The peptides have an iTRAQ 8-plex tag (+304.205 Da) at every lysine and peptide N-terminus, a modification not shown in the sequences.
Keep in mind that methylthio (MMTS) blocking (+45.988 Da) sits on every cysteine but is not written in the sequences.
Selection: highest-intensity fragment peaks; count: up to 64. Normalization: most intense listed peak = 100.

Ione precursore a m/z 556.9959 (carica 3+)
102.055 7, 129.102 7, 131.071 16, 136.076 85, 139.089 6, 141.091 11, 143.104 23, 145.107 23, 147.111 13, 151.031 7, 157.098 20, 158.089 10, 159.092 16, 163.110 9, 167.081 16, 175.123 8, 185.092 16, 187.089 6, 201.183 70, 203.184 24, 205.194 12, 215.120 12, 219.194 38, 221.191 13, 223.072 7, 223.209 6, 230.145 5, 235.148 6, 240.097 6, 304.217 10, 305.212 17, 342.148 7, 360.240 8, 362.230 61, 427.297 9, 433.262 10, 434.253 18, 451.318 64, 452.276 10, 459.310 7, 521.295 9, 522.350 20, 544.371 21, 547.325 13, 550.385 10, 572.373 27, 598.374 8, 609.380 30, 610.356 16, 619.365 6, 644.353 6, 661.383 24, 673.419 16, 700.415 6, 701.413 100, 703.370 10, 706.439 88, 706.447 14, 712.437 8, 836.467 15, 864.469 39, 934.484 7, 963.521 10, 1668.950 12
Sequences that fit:
- GPLEYVPSAK [very strong, 99%]
Molecular formula: C63[13C]14H125N17[15N]2O21; Monoisotopic mass: 1667.9708 Da; Mass error: -2.9 ppm; Cleavages seen: 8 of 9; Observed mass: 1667.966 Da
Ion assignments: imm. E at 102.055, imm. Y at 136.076, internal PS-28 at 157.098, internal PS-18 at 167.081, internal PS at 185.092, cleaved tag at 305.212, b1 at 362.230, y1 at 451.318, y2 at 522.350, a3 at 544.371, b3 at 572.373, y3 at 609.380, a4 at 673.419, b4 at 701.413, y4 at 706.439, b5 at 864.469, b6 at 963.521

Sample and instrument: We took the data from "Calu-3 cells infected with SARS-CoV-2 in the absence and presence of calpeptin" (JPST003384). Source species: Homo sapiens. Proteolysis was carried out with trypsin. Analysis was carried out on TripleTOF 5600.